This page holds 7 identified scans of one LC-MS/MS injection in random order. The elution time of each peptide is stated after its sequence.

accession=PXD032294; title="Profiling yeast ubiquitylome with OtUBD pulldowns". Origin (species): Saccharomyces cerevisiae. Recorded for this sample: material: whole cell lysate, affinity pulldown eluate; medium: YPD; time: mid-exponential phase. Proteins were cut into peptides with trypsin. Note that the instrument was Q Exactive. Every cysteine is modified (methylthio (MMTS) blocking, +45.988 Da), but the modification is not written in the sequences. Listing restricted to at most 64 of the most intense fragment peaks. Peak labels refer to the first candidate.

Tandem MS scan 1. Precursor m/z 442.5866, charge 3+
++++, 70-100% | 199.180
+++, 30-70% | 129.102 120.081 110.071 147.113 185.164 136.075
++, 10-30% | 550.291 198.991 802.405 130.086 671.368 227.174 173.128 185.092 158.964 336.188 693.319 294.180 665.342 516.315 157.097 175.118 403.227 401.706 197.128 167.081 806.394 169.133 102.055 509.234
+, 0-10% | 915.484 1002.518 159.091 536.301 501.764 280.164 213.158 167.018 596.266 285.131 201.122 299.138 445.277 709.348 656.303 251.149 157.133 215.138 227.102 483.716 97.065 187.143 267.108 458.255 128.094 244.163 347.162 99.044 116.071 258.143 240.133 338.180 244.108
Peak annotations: {"147.11": "y1", "294.18": "y2", "536.30": "y4", "665.34": "y5", "802.41": "y6", "401.71": "y6²⁺", "915.48": "y7", "1002.52": "y8", "501.76": "y8²⁺", "550.29": "y9²⁺", "227.17": "b2", "129.10": "y1-H2O", "130.09": "y1-NH3", "199.18": "a2", "157.10": "internal-PS-CO", "167.08": "internal-PS-H2O", "173.13": "internal-SL-CO", "185.09": "internal-PS", "201.12": "internal-SL", "251.15": "internal-LH", "267.11": "internal-HE", "338.18": "internal-SLH", "509.23": "internal-LHEE", "693.32": "internal-PSLHEE", "102.06": "imm. E", "110.07": "imm. H", "120.08": "imm. F"}
Peptide call: LIPSLHEELFK [confident, 99%]
RT (min): 112.3

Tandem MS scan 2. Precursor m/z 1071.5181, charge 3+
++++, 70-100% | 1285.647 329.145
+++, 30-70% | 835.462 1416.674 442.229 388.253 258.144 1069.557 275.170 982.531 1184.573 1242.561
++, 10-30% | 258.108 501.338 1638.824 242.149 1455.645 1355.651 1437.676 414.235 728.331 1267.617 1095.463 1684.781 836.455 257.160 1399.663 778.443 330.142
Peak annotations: {"275.17": "y2", "388.25": "y3", "501.34": "y4", "778.44": "y6", "835.46": "y7", "982.53": "y8", "1069.56": "y9", "1184.57": "y10", "1285.65": "y11", "1416.67": "y12", "258.11": "b3", "329.15": "b4", "442.23": "b5", "1455.65": "b13", "728.33": "b13²⁺", "257.16": "y2-H2O", "258.14": "y2-NH3", "1267.62": "y11-H2O", "1399.66": "y12-NH3", "414.24": "a5", "242.15": "internal-IQ"}
Peptide call: AADAIFEETKDYTVELMTDSFGNYLIQK [confident, 99%]
RT (min): 166.9

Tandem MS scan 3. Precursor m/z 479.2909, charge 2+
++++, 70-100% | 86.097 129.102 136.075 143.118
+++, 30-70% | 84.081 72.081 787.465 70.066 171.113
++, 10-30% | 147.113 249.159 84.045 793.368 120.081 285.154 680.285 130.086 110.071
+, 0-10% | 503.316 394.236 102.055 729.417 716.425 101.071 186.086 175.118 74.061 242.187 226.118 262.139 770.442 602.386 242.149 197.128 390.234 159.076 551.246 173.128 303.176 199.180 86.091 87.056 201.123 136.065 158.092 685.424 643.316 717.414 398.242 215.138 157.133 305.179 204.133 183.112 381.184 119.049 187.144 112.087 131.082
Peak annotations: {"147.11": "y1", "262.14": "y2", "390.23": "y3", "503.32": "y4", "602.39": "y5", "716.43": "y6", "787.47": "y7", "394.24": "y7²⁺", "171.11": "b2", "242.15": "b3", "129.10": "y1-H2O", "130.09": "y1-NH3", "770.44": "y7-NH3", "143.12": "a2", "158.09": "internal-AN-CO", "186.09": "internal-AN", "242.19": "internal-LK", "285.15": "internal-VAN", "72.08": "imm. V", "84.08": "imm. K-NH3", "86.10": "imm. L/I", "87.06": "imm. N"}
Peptide call: AVANVLKDK [confident, 99%]
RT (min): 42.8

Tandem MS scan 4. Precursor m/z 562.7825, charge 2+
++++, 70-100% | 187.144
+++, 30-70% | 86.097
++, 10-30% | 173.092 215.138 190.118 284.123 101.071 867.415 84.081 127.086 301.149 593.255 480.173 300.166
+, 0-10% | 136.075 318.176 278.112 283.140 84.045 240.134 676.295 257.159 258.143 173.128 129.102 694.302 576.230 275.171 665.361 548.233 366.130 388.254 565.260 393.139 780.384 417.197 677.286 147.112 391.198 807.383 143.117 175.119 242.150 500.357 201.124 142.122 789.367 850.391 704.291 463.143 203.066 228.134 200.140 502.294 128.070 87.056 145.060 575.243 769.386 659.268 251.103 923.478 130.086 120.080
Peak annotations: {"147.11": "y1", "318.18": "y3", "278.11": "b2", "393.14": "b3", "694.30": "b6", "807.38": "b7", "129.10": "y1-H2O", "130.09": "y1-NH3", "300.17": "y3-H2O", "301.15": "y3-NH3", "676.30": "b6-H2O", "789.37": "b7-H2O", "417.20": "internal-DTIS", "84.08": "imm. K-NH3", "86.10": "imm. L/I", "87.06": "imm. N", "136.08": "imm. Y"}
Peptide call: YNDTISLNGK [confident, 98%]
RT (min): 81.1

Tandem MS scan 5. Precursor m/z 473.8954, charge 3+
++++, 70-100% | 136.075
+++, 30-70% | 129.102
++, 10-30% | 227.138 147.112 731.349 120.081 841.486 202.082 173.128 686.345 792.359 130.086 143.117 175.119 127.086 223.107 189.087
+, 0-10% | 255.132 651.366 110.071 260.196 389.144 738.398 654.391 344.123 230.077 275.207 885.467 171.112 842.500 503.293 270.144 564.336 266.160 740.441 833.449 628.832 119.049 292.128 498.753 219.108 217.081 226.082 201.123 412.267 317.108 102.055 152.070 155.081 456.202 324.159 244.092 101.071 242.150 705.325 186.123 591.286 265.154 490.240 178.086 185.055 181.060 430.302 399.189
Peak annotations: {"147.11": "y1", "275.21": "y2", "564.34": "y5", "651.37": "y6", "738.40": "y7", "885.47": "y8", "244.09": "b2", "129.10": "y1-H2O", "130.09": "y1-NH3", "498.75": "y9-NH3²⁺", "226.08": "b2-H2O", "389.14": "b3-H2O", "102.06": "a1", "101.07": "imm. Q", "120.08": "imm. F", "136.08": "imm. Y"}
Peptide call: ENYQFSSSTTKK [confident, 99%]
RT (min): 39.4

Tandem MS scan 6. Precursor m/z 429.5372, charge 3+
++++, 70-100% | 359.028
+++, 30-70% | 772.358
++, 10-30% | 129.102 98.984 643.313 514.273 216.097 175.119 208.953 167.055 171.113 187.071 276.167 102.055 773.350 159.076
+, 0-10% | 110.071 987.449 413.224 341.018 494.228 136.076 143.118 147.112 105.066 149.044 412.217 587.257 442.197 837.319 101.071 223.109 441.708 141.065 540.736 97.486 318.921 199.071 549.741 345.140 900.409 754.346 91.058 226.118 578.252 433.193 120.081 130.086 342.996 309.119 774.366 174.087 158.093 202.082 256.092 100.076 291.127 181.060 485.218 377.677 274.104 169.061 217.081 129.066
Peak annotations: {"175.12": "y1", "276.17": "y2", "413.22": "y3", "514.27": "y4", "643.31": "y5", "772.36": "y6", "900.41": "y7", "987.45": "y8", "494.23": "y8²⁺", "587.26": "y10²⁺", "171.11": "b2", "158.09": "y1-NH3", "754.35": "y6-H2O", "377.68": "y6-H2O²⁺", "441.71": "y7-H2O²⁺", "442.20": "y7-NH3²⁺", "485.22": "y8-H2O²⁺", "549.74": "y9-H2O²⁺", "578.25": "y10-H2O²⁺", "143.12": "a2", "256.09": "internal-GES-H2O", "274.10": "internal-GES", "345.14": "internal-ESQ", "101.07": "imm. Q", "102.06": "imm. E", "110.07": "imm. H"}
Peptide call: LGESQEETHTR [confident, 99%]
RT (min): 25.1

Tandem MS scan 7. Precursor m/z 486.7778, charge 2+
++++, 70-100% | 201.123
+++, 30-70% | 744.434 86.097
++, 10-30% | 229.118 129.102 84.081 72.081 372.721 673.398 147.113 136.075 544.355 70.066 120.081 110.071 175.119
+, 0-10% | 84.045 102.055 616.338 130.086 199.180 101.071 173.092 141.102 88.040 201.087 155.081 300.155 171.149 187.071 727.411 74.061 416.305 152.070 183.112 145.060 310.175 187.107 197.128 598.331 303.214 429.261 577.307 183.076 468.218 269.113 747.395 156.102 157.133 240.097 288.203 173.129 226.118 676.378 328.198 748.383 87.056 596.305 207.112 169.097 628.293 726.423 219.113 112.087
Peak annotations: {"147.11": "y1", "303.21": "y2", "544.36": "y4", "673.40": "y5", "744.43": "y6", "372.72": "y6²⁺", "429.26": "y7²⁺", "229.12": "b2", "300.16": "b3", "129.10": "y1-H2O", "130.09": "y1-NH3", "328.20": "y5-H2O²⁺", "726.42": "y6-H2O", "727.41": "y6-NH3", "88.04": "a1", "201.12": "a2", "173.09": "internal-AE-CO", "183.08": "internal-AE-H2O", "201.09": "internal-AE", "84.05": "imm. E-H2O", "84.08": "imm. K-NH3", "86.10": "imm. L/I", "101.07": "imm. Q", "102.06": "imm. E", "112.09": "imm. R-NH3"}
Peptide call: DIAEQLRK [confident, 99%]
RT (min): 49.7